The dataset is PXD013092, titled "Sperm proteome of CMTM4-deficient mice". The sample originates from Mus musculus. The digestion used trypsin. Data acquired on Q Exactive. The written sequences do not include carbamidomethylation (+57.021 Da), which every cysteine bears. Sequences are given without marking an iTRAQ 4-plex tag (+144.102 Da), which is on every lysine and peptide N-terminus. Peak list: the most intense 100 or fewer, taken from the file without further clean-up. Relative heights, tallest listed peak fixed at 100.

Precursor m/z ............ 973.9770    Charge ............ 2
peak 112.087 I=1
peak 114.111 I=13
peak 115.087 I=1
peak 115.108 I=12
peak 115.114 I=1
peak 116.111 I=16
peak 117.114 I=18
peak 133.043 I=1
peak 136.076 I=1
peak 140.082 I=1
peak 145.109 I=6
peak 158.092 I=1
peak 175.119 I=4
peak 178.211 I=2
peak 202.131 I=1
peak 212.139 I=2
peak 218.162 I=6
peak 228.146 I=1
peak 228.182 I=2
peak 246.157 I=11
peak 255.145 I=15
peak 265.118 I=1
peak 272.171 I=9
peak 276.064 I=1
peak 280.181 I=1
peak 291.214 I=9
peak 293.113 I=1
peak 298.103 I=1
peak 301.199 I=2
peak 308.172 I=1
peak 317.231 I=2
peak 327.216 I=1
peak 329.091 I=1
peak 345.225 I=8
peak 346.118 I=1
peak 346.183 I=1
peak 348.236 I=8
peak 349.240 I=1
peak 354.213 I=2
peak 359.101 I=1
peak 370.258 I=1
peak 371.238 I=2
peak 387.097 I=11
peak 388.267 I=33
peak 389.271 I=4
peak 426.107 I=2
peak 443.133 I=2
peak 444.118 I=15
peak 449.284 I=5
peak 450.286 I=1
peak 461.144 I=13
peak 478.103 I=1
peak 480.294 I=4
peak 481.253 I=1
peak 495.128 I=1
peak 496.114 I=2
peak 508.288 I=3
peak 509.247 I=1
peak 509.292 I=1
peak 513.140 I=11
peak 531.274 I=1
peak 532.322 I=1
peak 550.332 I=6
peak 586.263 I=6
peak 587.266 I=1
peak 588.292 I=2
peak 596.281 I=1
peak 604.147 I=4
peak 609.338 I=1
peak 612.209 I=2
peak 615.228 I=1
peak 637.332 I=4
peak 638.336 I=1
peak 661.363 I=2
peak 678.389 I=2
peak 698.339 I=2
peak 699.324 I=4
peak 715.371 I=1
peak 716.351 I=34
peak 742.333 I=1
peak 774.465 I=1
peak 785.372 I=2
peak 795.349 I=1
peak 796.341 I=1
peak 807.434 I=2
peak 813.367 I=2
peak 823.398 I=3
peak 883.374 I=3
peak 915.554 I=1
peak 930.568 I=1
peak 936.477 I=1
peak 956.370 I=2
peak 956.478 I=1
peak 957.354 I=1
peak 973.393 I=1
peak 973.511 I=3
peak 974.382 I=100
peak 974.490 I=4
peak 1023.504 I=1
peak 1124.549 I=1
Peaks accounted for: {"114.11": "reporter", "115.11": "reporter", "115.11": "reporter", "116.11": "reporter", "117.11": "reporter", "136.08": "immonium Y", "145.11": "cleaved tag", "218.16": "a1", "246.16": "b1", "291.21": "y1", "317.23": "a2", "327.22": "b2-H2O", "345.23": "b2", "348.24": "y2", "349.24": "y2 iso1", "449.28": "y3", "450.29": "y3 iso1", "480.29": "a3", "508.29": "b3", "509.29": "b3 iso1", "532.32": "y4-H2O", "550.33": "y4", "609.34": "a4", "637.33": "b4", "638.34": "b4 iso1", "661.36": "y5-NH3", "678.39": "y5", "807.43": "y6", "823.40": "b6", "936.48": "y7", "1023.50": "y8", "1124.55": "y9"}
Best match: TVYEADTSEEQTTGK, 99%
Modified residues: only the fixed ones
Chemical formula: C76[13C]6H131N19[15N]2O33
Monoisotopic mass: 1945.9360 Da
Intensity explained: 30%
Bond coverage: 13 of 14
Protein: Sodium/potassium-transporting ATPase subunit alpha-4 (Atp1a4, Q9WV27)
Position in protein: 406-420
Stretches of unproven order: A5-D6